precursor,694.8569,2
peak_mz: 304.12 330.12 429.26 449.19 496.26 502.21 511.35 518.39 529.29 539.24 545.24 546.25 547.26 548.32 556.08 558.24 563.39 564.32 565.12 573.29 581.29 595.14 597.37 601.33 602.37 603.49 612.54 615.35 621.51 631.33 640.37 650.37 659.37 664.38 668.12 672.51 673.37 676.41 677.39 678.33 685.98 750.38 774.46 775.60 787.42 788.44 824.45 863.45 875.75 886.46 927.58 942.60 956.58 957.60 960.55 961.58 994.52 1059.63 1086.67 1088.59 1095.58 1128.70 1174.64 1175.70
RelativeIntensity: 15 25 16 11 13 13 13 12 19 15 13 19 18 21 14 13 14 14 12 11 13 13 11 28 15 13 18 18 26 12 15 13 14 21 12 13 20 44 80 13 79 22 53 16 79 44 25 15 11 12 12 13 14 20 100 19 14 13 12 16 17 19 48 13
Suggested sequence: TIDVWTDGSIGPK - near certain, 99%
Molecular formula: C62H97N15O21
Share of listed intensity explained: 33%
Bond coverage: 7 of 12
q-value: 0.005
Protein: DNA-directed RNA polymerase subunit alpha (HNR31_003793, A0A7V9ZA97)
Position in protein: 150-162
Precursor neutral mass: 1387.699 Da
Residues the ladder does not order: T1-I2, G8-I10, G11-K13
Peaks accounted for: 330.12 is b3; 429.26 is b4; 558.24 is y6; 597.37 is b5-H2O; 615.35 is b5; 673.37 is y7; 685.98 is p-H2O^2; 774.46 is y8; 775.60 is y8 13C; 960.55 is y9; 961.58 is y9 13C; 1059.63 is y10; 1088.59 is b10; 1174.64 is y11; 1175.70 is y11 13C

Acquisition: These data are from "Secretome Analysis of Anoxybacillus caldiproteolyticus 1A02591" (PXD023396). In terms of species, the sample is from Thermaerobacillus caldiproteolyticus. Sample details: strain: 1A02591; material: culture supernatant (secretome); medium: casein medium (0.3% casein, 0.2% yeast extract, artificial seawater, pH 7.5); time: 12 h growth at 55°C; extract: TCA/acetone precipitated proteins, trypsin digest; genome: JAEILW000000000. Enzymatic digestion was performed using trypsin. Run on LTQ Orbitrap Elite, fragmented with CID. Fragment tolerance: 0.5 m/z.